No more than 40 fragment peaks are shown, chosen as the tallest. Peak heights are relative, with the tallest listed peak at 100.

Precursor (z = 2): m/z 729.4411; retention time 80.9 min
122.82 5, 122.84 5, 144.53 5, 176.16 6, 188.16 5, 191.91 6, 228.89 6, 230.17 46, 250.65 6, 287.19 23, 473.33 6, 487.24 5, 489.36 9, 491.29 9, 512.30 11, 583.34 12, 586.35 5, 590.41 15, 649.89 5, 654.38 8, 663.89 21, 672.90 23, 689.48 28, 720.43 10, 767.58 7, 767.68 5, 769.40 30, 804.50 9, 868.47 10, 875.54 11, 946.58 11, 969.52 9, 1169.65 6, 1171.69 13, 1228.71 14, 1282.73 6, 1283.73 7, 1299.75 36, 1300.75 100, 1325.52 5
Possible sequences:
- [TMT6plex]-GPQAAN[Deamidated]VTK[TMT6plex]L (0.99)
Chemical formula: C59[13C]8H114N14[15N]2O19; Monoisotopic mass: 1456.8655 Da; Intensity explained: 50%; Bonds covered: 8 of 9; Source protein: Cold-shock protein (BWR10_02770, A0A0D6UDG8); Organism: Lacticaseibacillus rhamnosus; Neutral mass: 1456.868 Da; Order not fixed by the main ion series: P2-Q3
Fragment matches: 489.36 is y2, 590.41 is y3, 689.48 is y4, 804.50 is y5, 875.54 is y6, 946.58 is y7, 1171.69 is y9, 586.35 is y9 2+, 287.19 is b1, 512.30 is b3, 583.34 is b4, 654.38 is b5, 769.40 is b6, 868.47 is b7, 969.52 is b8, 663.89 is b9 2+, 720.43 is precursor-H2O 2+, 230.17 is tag ion

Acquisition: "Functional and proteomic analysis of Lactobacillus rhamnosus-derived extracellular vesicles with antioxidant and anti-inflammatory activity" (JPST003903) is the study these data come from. Species sampled: Lacticaseibacillus rhamnosus. The proteins had been digested by trypsin. Fragmentation: HCD.